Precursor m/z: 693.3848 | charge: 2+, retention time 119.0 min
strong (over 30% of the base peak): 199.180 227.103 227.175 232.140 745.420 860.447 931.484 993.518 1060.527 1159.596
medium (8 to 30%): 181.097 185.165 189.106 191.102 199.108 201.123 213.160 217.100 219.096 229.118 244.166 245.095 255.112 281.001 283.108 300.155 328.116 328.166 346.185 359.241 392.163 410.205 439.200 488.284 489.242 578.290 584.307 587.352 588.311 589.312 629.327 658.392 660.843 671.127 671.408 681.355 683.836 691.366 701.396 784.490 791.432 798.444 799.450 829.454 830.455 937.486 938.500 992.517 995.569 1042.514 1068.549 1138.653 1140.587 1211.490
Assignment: ILVEADSAVEALR
Est. probability: 0.99
Monoisotopic mass: 1384.7562 Da
Source protein: Putative pyrophosphorylase ModD (modD, Q8KF78)
Position in protein: 193-205
Order taken from the database: A11-R13
Fragment annotation: 359.241 -> y3, 488.284 -> y4, 587.352 -> y5, 658.392 -> y6, 745.420 -> y7, 860.447 -> y8, 931.484 -> y9, 1060.527 -> y10, 1159.596 -> y11, 227.175 -> b2, 1042.514 -> y10-H2O, 199.180 -> a2, 300.155 -> internal-VEA
Probably co-isolated: M(+15.99)PFYQIVAADGR (2+, m/z 692.34): 232.140 -> y2, 245.095 -> b2, 392.163 -> b3, 489.242 -> y5, 588.311 -> y6, 701.396 -> y7, 829.454 -> y8, 992.517 -> y9

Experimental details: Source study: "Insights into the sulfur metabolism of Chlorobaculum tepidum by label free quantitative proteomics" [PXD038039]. This one is from Chlorobaculum tepidum TLS. Recorded for this sample: material: whole cell lysate; time: 40 hours post incubation. The enzyme used for digestion was trypsin. MS/MS fragmentation: HCD.